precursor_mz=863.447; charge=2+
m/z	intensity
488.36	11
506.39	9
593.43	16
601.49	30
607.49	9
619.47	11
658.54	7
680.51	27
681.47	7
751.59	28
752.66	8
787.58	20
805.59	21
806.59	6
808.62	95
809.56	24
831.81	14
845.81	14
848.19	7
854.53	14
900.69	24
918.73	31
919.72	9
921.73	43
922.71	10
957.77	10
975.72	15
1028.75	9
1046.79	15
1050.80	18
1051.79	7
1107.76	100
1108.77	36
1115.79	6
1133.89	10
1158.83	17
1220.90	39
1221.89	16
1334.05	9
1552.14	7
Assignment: TYGALLGEIGASSM[+15.9949]LAR, almost certain, 99%
Modifications: oxidation on M14 | Chemical formula: C74H124N20O25S | Monoisotopic mass: 1724.8767 Da | Share of listed intensity explained: 92% | Bonds covered: 10 of 16 | Species: Selaginella moellendorffii
Assignments:
b5-H2O+ 488.36
y4+ or b5+ 506.39
y5+ 593.43
b6-H2O+ 601.49
b6+ 619.47
b7-H2O+ 658.54
y6+ 680.51
y6+ isotope 681.47
y7+ 751.59
y7+ isotope 752.66
b8-H2O+ 787.58
b8+ 805.59
b8+ isotope 806.59
y8+ 808.62
y8+ isotope 809.56
p-H2O++ 854.53
b9-H2O+ 900.69
b9+ 918.73
b9+ isotope 919.72
y9+ 921.73
y9+ isotope 922.71
b10-H2O+ 957.77
b10+ 975.72
b11-H2O+ 1028.75
b11+ 1046.79
y10+ 1050.80
y10+ isotope 1051.79
y11+ 1107.76
y11+ isotope 1108.77
b12-H2O+ 1115.79
b12+ 1133.89
y12+ 1220.90
y12+ isotope 1221.89
y13+ 1334.05
b16+ 1552.14

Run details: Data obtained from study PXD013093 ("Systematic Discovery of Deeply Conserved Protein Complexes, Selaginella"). Sampled organism(s): Selaginella moellendorffii. For digestion, trypsin was used. The measurements were made on Orbitrap Fusion Lumos. Fragment masses are of low resolution, good to about 0.5 m/z.